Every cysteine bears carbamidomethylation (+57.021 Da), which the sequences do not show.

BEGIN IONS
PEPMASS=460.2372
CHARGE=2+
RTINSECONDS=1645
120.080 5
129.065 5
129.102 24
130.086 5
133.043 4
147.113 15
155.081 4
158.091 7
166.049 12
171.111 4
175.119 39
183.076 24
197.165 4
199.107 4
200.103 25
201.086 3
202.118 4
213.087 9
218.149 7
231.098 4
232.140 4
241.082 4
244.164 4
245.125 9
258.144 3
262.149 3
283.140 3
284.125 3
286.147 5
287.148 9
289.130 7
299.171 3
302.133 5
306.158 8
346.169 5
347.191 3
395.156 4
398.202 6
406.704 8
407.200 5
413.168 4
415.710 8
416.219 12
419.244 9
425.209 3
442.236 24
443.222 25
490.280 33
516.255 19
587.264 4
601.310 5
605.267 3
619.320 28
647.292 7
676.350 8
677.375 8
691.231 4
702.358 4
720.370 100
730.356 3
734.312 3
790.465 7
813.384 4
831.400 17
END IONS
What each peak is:
175.119: y1 +R
306.158: y2 +M
419.244: y3 +L
490.280: y4 +A
619.320: y5 +E
720.370: y6 +T
200.103: b2 +AQ
158.091: y1-NH3
289.130: y2-NH3
601.310: y5-H2O
702.358: y6-H2O
831.400: y7-NH3
415.710: y7-H2O(2+)
183.076: b2-NH3
283.140: b3-H2O
284.125: b3-NH3
413.168: b4-NH3
201.086: int(EA)
213.087: int(TE-H2O)
231.098: int(TE)
302.133: int(TEA)
Match: AQTEALMR (high)
Modifications: none | Elemental formula: C37H66N12O13S | Theoretical neutral mass: 918.4593 Da | Explained intensity: 53% | Bond coverage: 6 of 7 | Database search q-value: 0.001 | Measured neutral mass: 918.460 Da | Termini: one end was not made by the enzyme

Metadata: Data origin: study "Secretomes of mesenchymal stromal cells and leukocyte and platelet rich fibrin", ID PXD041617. organism=Homo sapiens. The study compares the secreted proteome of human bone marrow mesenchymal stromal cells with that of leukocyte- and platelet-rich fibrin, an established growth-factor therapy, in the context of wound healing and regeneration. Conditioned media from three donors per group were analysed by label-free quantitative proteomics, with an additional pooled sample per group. Sample details: material: L-PRF conditioned medium; extract: conditioned medium, 3 kDa ultrafiltration. The sample was digested using trypsin. Instrument: LTQ Orbitrap Elite (fragmentation by HCD).